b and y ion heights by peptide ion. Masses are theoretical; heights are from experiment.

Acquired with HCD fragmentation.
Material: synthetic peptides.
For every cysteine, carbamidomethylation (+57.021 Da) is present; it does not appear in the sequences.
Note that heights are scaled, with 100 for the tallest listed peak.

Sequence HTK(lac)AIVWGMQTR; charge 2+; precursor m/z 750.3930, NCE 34
Peak: 175.119 / 54.7 "y1"
Peak: 239.114 / 61.1 "b2"
Peak: 404.225 / 4.7 "y3"
Peak: 439.230 / 12.2 "b3"
Peak: 510.267 / 25.4 "b4"
Peak: 592.287 / 29.7 "y5"
Peak: 623.351 / 8.5 "b5"
Peak: 722.420 / 8.1 "b6"
Peak: 778.366 / 45.2 "y6"
Peak: 877.435 / 60.8 "y7"
Peak: 990.519 / 46.2 "y8"
Peak: 1061.556 / 74.5 "y9"
Peak: 1224.619 / 5.3 "b10"
Peak: 1261.672 / 100.0 "y10"
Peak: 1362.720 / 60.9 "y11"

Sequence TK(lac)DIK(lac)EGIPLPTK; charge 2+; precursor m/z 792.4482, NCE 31
Peak: 147.113 / 58.2 "y1"
Peak: 248.160 / 7.8 "y2"
Peak: 302.171 / 50.9 "b2"
Peak: 345.213 / 90.7 "y3"
Peak: 417.198 / 100.0 "b3"
Peak: 430.224 / 5.6 "b6²⁺"
Peak: 458.297 / 9.6 "y4"
Peak: 530.282 / 37.7 "b4"
Peak: 555.350 / 87.0 "y5"
Peak: 563.803 / 8.0 "b9²⁺"
Peak: 668.434 / 4.1 "y6"
Peak: 719.395 / 5.6 "b12²⁺"
Peak: 725.456 / 27.3 "y7"
Peak: 730.398 / 6.1 "b5"
Peak: 854.498 / 33.6 "y8"
Peak: 859.441 / 2.3 "b6"
Peak: 916.462 / 13.6 "b7"
Peak: 1029.546 / 9.4 "b8"
Peak: 1054.614 / 34.4 "y9"
Peak: 1167.698 / 21.4 "y10"
Peak: 1239.683 / 1.4 "b10"
Peak: 1282.725 / 39.5 "y11"

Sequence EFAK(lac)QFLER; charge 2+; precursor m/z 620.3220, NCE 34
Peak: 175.119 / 42.9 "y1"
Peak: 277.118 / 20.1 "b2"
Peak: 304.162 / 23.2 "y2"
Peak: 348.155 / 1.2 "b3"
Peak: 417.246 / 27.4 "y3"
Peak: 446.748 / 7.3 "y6²⁺"
Peak: 482.267 / 0.9 "y7²⁺"
Peak: 564.314 / 66.6 "y4"
Peak: 692.373 / 100.0 "y5"
Peak: 892.489 / 51.7 "y6"
Peak: 963.526 / 81.5 "y7"
Peak: 1110.594 / 2.5 "y8"

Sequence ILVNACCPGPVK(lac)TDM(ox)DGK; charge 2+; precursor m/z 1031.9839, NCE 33
Peak: 147.113 / 12.2 "y1"
Peak: 204.134 / 13.4 "y2"
Peak: 227.175 / 75.8 "b2"
Peak: 326.244 / 11.6 "b3"
Peak: 440.287 / 5.6 "b4"
Peak: 466.197 / 13.7 "y4"
Peak: 511.324 / 12.2 "b5"
Peak: 581.224 / 19.7 "y5"
Peak: 616.795 / 10.7 "y11²⁺"
Peak: 682.271 / 32.2 "y6"
Peak: 882.387 / 33.0 "y7"
Peak: 1078.509 / 31.7 "y9"
Peak: 1082.512 / 23.6 "b10"
Peak: 1135.530 / 21.3 "y10"
Peak: 1232.583 / 100.0 "y11"
Peak: 1737.724 / 10.7 "y15"

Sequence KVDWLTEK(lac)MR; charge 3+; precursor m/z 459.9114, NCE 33
Peak: 175.119 / 82.1 "y1"
Peak: 228.171 / 6.0 "b2"
Peak: 306.159 / 32.6 "y2"
Peak: 343.198 / 11.6 "b3"
Peak: 506.276 / 80.9 "y3"
Peak: 529.277 / 20.0 "b4"
Peak: 635.318 / 98.6 "y4"
Peak: 642.361 / 14.1 "b5"
Peak: 736.366 / 100.0 "y5"

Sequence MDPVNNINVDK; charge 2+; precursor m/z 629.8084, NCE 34
Peak: 147.113 / 30.6 "y1"
Peak: 247.075 / 24.4 "b2"
Peak: 262.140 / 21.1 "y2"
Peak: 344.127 / 7.3 "b3"
Peak: 361.208 / 9.9 "y3"
Peak: 475.251 / 28.3 "y4"
Peak: 506.775 / 66.0 "y9²⁺"
Peak: 588.335 / 13.7 "y5"
Peak: 702.378 / 17.8 "y6"
Peak: 816.421 / 100.0 "y7"
Peak: 915.489 / 38.5 "y8"
Peak: 1012.542 / 40.8 "y9"
Peak: 1127.569 / 5.1 "y10"

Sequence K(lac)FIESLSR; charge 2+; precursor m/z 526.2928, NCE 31
Peak: 175.119 / 100.0 "y1"
Peak: 339.179 / 5.3 "b5²⁺"
Peak: 348.192 / 24.6 "b2"
Peak: 375.235 / 6.7 "y3"
Peak: 461.276 / 15.5 "b3"
Peak: 462.267 / 26.2 "y4"
Peak: 590.318 / 2.0 "b4"
Peak: 591.310 / 30.6 "y5"
Peak: 677.350 / 1.2 "b5"
Peak: 704.394 / 93.4 "y6"
Peak: 851.462 / 43.2 "y7"
Peak: 877.467 / 2.6 "b7"

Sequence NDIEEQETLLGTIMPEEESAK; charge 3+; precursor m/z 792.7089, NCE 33
Peak: 147.113 / 5.6 "y1"
Peak: 218.150 / 2.0 "y2"
Peak: 230.077 / 27.1 "b2"
Peak: 305.182 / 7.1 "y3"
Peak: 343.161 / 21.8 "b3"
Peak: 395.185 / 14.1 "y7²⁺"
Peak: 434.225 / 8.8 "y4"
Peak: 460.705 / 3.4 "y8²⁺"
Peak: 472.204 / 6.7 "b4"
Peak: 563.267 / 12.0 "y5"
Peak: 601.246 / 4.7 "b5"
Peak: 692.310 / 3.8 "y6"
Peak: 729.305 / 8.9 "b6"
Peak: 789.362 / 100.0 "y7"
Peak: 858.348 / 6.5 "b7"
Peak: 920.403 / 53.6 "y8"
Peak: 959.395 / 10.0 "b8"
Peak: 1033.487 / 13.7 "y9"
Peak: 1072.479 / 7.0 "b9"
Peak: 1134.535 / 5.7 "y10"
Peak: 1185.563 / 3.0 "b10"
Peak: 1191.556 / 26.4 "y11"
Peak: 1304.640 / 6.4 "y12"
Peak: 1343.633 / 1.8 "b12"

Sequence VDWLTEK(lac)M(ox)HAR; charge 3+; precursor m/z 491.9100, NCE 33
Peak: 175.119 / 66.7 "y1"
Peak: 215.103 / 49.1 "b2"
Peak: 246.156 / 34.4 "y2"
Peak: 365.687 / 20.2 "y5²⁺"
Peak: 383.215 / 39.4 "y3"
Peak: 401.182 / 14.8 "b3"
Peak: 430.208 / 28.6 "y6²⁺"
Peak: 480.732 / 88.5 "y7²⁺"
Peak: 530.250 / 30.5 "y4"
Peak: 537.274 / 59.0 "y8²⁺"
Peak: 630.314 / 12.5 "y9²⁺"
Peak: 687.827 / 18.4 "y10²⁺"
Peak: 730.366 / 47.9 "y5"
Peak: 859.409 / 45.7 "y6"
Peak: 960.457 / 100.0 "y7"
Peak: 1073.541 / 31.8 "y8"

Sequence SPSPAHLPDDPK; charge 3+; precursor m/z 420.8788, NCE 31
Peak: 147.113 / 26.7 "y1"
Peak: 185.092 / 100.0 "b2"
Peak: 244.166 / 52.5 "y2"
Peak: 272.124 / 3.5 "b3"
Peak: 289.140 / 0.4 "b6²⁺"
Peak: 345.682 / 0.6 "b7²⁺"
Peak: 394.208 / 2.4 "b8²⁺"
Peak: 411.211 / 5.0 "y7²⁺"
Peak: 440.214 / 1.2 "b5"
Peak: 451.722 / 0.4 "b9²⁺"
Peak: 495.256 / 1.6 "y9²⁺"
Peak: 509.235 / 4.2 "b10²⁺"
Peak: 538.772 / 2.2 "y10²⁺"
Peak: 571.272 / 8.9 "y5"
Peak: 577.273 / 2.5 "b6"
Peak: 684.356 / 1.6 "y6"
Peak: 690.357 / 0.8 "b7"
Peak: 892.452 / 0.2 "y8"
Peak: 989.505 / 0.6 "y9"
Peak: 1017.464 / 0.1 "b10"

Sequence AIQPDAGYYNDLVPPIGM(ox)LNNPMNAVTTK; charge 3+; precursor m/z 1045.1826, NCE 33
Peak: 147.113 / 20.3 "y1"
Peak: 185.128 / 13.3 "b2"
Peak: 248.160 / 13.1 "y2"
Peak: 313.187 / 9.3 "b3"
Peak: 349.208 / 21.2 "y3"
Peak: 448.277 / 8.0 "y4"
Peak: 519.314 / 5.0 "y5"
Peak: 601.814 / 9.0 "y11²⁺"
Peak: 633.357 / 5.7 "y6"
Peak: 653.325 / 4.2 "b7"
Peak: 816.389 / 4.6 "b8"
Peak: 857.437 / 100.0 "y16²⁺"
Peak: 861.450 / 18.9 "y8"
Peak: 975.493 / 8.3 "y9"
Peak: 979.452 / 5.6 "b9"
Peak: 1089.536 / 11.4 "y10"
Peak: 1202.620 / 9.4 "y11"
Peak: 1321.606 / 5.2 "b12"
Peak: 1349.655 / 4.9 "y12"
Peak: 1406.677 / 8.3 "y13"
Peak: 1420.674 / 6.6 "b13"
Peak: 1616.813 / 4.7 "y15"
Peak: 1713.866 / 31.6 "y16"